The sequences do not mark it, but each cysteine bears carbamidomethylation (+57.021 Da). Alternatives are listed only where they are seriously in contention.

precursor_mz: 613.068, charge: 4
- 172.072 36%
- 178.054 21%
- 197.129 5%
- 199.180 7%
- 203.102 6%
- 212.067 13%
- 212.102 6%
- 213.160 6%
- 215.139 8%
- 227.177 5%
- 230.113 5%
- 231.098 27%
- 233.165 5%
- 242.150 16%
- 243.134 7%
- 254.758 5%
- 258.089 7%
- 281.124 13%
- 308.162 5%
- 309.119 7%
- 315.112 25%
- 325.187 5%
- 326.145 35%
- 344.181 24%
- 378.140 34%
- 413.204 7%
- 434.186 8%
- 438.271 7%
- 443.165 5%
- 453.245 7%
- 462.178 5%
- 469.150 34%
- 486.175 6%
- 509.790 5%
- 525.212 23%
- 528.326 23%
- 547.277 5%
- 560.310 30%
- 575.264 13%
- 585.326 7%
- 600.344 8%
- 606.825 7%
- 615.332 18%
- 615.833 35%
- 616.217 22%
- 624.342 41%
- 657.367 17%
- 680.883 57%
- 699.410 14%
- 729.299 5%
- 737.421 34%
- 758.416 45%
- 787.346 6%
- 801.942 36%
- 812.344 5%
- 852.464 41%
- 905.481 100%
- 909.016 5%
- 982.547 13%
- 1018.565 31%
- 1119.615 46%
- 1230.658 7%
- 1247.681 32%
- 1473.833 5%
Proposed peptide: [+43.0058]-QGPCFLTELIQTIFTEQRPK (likely, 70%)
Precursor neutral mass: 2448.243 Da
Fragment assignments: 172.072 is b1+, 197.129 is int(LT-H2O), 199.180 is int(LI-CO), 203.102 is int(TE-CO), 212.067 is b2-NH3+, 212.102 is int(QT-H2O), 215.139 is int(LT), 227.177 is int(LI), 230.113 is int(QT), 231.098 is int(TE), 242.150 is int(IQ), 243.134 is int(EL), 258.089 is int(PC), 309.119 is b3-NH3+, 315.112 is int(GPC), 326.145 is b3+, 344.181 is int(LTE), 453.245 is y7++, 462.178 is int(GPCF), 469.150 is b4-NH3+, 486.175 is b4+, 509.790 is y8++, 528.326 is y4+, 560.310 is y9++, 615.332 is y10-H2O++, 615.833 is y10-NH3++, 616.217 is b5-NH3+, 624.342 is y10++, 657.367 is y5+, 680.883 is y11++, 729.299 is b6-NH3+, 737.421 is y12++, 758.416 is y6+, 801.942 is y13++, 852.464 is y14++, 905.481 is y7+, 909.016 is y15++, 982.547 is y16++, 1018.565 is y8+, 1119.615 is y9+, 1230.658 is y10-NH3+, 1247.681 is y10+, 1473.833 is y12+

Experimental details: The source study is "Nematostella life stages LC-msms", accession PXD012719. The sample analysed here came from Nematostella vectensis. Proteolysis: trypsin. These are HCD spectra acquired on Q Exactive.